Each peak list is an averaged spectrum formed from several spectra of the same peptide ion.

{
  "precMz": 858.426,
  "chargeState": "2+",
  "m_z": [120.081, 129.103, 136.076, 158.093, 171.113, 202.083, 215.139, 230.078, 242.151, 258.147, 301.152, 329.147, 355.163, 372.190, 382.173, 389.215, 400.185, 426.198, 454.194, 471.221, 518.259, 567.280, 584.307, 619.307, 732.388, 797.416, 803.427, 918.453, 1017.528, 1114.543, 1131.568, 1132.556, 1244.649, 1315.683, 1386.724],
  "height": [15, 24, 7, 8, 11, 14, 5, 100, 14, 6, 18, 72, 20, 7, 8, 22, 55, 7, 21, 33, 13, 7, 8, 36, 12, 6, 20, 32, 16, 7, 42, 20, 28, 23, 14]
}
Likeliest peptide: (+58.01)-GDVAALNVDALTENQK, confident, 99%
Mods: carboxymethylation on the N-terminus; Molecular formula: C71H118N20O29; Intensity explained: 67%; Source protein: Leucine--tRNA ligase (leuS, P07813); Taxon: Escherichia coli; Order not fixed by the main ion series: G1-V3, N14-K16
Explained peaks: int NVD at 329.15, int NVDA at 400.19, y10 at 1131.57, y5 at 619.31, y8 at 918.45, y11 at 1244.65, y1-H2O at 129.10, y12 at 1315.68, y3 at 389.22, b5-H2O at 454.19, y7 at 803.43, y10 isotope at 1132.56, y9 at 1017.53, y13 at 1386.72, int VAA at 242.15, y4 at 518.26, y6 at 732.39, int VA at 171.11, y3-NH3 at 372.19, y10-NH3 at 1114.54, b6-H2O at 567.28, y2-NH3 at 258.15, int LT at 215.14

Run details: Source organism: Escherichia coli. Fragmentation used: HCD.